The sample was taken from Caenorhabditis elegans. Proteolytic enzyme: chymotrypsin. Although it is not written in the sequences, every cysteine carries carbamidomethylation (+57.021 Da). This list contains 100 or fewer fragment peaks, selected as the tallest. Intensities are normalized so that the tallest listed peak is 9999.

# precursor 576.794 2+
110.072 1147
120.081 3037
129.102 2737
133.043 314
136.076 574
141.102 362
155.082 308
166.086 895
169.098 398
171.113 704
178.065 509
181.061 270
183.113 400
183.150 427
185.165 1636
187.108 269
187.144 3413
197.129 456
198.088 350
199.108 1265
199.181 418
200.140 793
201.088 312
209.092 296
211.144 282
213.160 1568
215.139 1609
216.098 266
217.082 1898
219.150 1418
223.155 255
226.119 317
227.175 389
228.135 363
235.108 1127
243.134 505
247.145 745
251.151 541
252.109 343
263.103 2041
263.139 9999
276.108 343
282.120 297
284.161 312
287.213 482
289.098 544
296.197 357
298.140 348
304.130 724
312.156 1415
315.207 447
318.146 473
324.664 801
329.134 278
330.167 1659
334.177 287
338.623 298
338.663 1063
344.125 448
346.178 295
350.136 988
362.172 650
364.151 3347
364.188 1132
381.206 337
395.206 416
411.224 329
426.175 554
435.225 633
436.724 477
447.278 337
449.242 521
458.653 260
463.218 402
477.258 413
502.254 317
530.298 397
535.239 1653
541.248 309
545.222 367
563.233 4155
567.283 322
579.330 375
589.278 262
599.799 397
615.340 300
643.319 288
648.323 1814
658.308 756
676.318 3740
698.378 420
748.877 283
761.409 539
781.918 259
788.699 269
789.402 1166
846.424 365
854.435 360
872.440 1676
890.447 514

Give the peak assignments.
y2	263.139
b6	563.233
b7	676.318
Imm-F	120.081
a7	648.323
b9-H2O	872.440
a6	535.239
b8	789.402
Imm-H	110.072
y3	364.188
b7++	338.663
y1	166.086
b7-H2O	658.308
b5	426.175
a8	761.409
b9	890.447
b9-H2O++	436.724
b8++	395.206
b6-H2O	545.222
int(HGG)	252.109
b6++	282.120
y3-H2O	346.178

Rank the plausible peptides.
SSHGGHLITPF
Match probability: 0.99

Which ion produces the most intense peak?
m/z 263.139 corresponds to y2, i.e. the last 2 residues (PF), charge 1+.

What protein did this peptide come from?
SURF1-like protein (sft-1, Q9N5N8), residues 184 to 194.